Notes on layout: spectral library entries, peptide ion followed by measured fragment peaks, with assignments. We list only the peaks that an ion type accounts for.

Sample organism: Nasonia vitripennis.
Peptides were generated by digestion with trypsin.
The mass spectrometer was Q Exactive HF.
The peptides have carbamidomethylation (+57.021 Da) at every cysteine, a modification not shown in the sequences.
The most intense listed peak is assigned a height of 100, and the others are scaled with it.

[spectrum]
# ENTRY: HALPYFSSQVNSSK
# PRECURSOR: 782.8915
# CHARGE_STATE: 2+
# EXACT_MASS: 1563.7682
ProductMz	RelativeIntensity	ion
110.071	46	H immonium
120.081	8	F immonium
129.102	35	y1-H2O
130.086	7	y1-NH3
136.075	8	Y immonium
147.113	14	y1
181.109	19	a2
209.103	100	b2
261.123	7	internal-PY
304.176	94	b3-H2O
321.176	4	y3
322.186	48	b3
435.217	9	y4
534.288	8	y5
662.334	3	y6
678.850	3	y12++
729.366	3	b6
749.370	9	y7
773.880	12	parent-H2O++
836.407	10	y8
983.476	12	y9
1146.548	4	y10
1226.564	9	y11-NH3
1243.592	93	y11
1356.675	26	y12
1427.709	5	y13
Estimated confidence: confident, 99%

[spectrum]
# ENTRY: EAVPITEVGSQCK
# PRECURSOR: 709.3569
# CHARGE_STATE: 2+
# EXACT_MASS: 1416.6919
ProductMz	RelativeIntensity	ion
101.071	15	Q immonium
102.055	22	a1
129.102	99	y1-H2O
130.086	16	y1-NH3
147.112	30	y1
173.092	24	a2
183.077	17	b2-H2O
183.149	57	internal-PI-CO
201.086	100	b2
211.144	36	internal-PI
231.097	5	internal-TE
282.144	10	b3-H2O
300.154	11	b3
307.142	10	y2
312.191	8	internal-PIT
441.232	13	internal-PITE
522.233	8	y4
550.774	16	y10-H2O++
559.778	71	y10++
579.252	32	y5
609.319	8	y11++
609.817	8	y11++ M+1
678.320	26	y6
807.363	15	y7
908.412	71	y8
1021.497	12	y9
1118.550	97	y10
Estimated confidence: confident, 99%

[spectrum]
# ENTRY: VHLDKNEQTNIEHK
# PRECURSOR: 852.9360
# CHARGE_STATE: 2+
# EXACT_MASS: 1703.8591
ProductMz	RelativeIntensity	ion
129.102	17	y1-H2O
237.134	100	b2
266.161	16	y2-H2O
284.171	41	y2
350.218	49	b3
395.200	11	y3-H2O
465.244	39	b4
734.866	14	y12++
779.879	16	b13++
803.395	41	y13++
843.928	20	parent-H2O++
844.427	57	parent-NH3++
1112.537	17	y9
1240.609	12	y10
1355.646	33	y11
1468.735	37	y12
Estimated confidence: confident, 99%

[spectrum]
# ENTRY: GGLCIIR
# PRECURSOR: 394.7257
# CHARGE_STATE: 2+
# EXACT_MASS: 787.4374
ProductMz	RelativeIntensity	ion
86.097	100	L/I immonium
87.056	3	a2
112.087	2	R-NH3 immonium
115.050	2	b2
133.043	6	C(cam) immonium
158.093	2	y1-NH3
175.119	20	y1
200.139	2	a3
228.134	2	b3
271.177	2	y2-NH3
281.161	4	y4++
288.203	7	y2
337.704	3	y5++
401.285	13	y3
561.317	22	y4
674.407	2	y5
Estimated confidence: confident, 99%

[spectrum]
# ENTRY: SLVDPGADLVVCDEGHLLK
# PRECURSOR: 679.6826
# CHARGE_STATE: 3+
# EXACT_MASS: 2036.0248
ProductMz	RelativeIntensity	ion
147.112	10	y1
155.081	6	internal-PG
173.128	100	a2
187.107	7	internal-VD-CO
199.180	11	internal-LL-CO
201.123	60	b2
215.101	6	internal-VD
226.118	8	internal-PGA
227.175	7	internal-LL
229.118	6	internal-DL
260.196	6	y2
270.108	11	internal-DPG
341.144	26	internal-DPGA
454.230	14	internal-PGADL
553.299	13	internal-PGADLV
696.406	8	y6
726.354	6	y13-NH3++
803.396	5	y15-NH3++
811.912	37	y15++
869.421	6	y16++
971.459	26	y8
1070.527	39	y9
1169.599	21	y10
1282.684	7	y11
1397.715	8	y12
Estimated confidence: confident, 99%

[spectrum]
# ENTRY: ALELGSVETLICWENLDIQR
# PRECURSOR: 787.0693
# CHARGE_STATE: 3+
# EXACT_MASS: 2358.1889
ProductMz	RelativeIntensity	ion
175.119	31	y1
185.128	55	b2
187.108	11	internal-SV
201.123	16	internal-VE-CO
215.138	14	internal-TL
228.134	10	internal-NL
229.119	11	internal-VE
243.134	10	internal-LE
274.121	10	internal-IC
300.155	14	internal-ELG
303.177	33	y2
314.171	43	b3
319.122	20	internal-CW-CO
347.117	11	internal-CW
416.261	40	y3
531.288	56	y4
617.292	9	y9++
644.376	28	y5
652.366	13	b7-H2O
741.394	10	y6-NH3
758.415	100	y6
799.426	13	b8
869.450	9	y7-H2O
870.440	14	y7-NH3
882.463	27	b9-H2O
887.458	81	y7
900.470	29	b9
995.549	18	b10-H2O
1013.544	12	b10
1073.534	86	y8
1216.537	17	y9-NH3
1233.568	97	y9
1346.654	29	y10
Estimated confidence: confident, 99%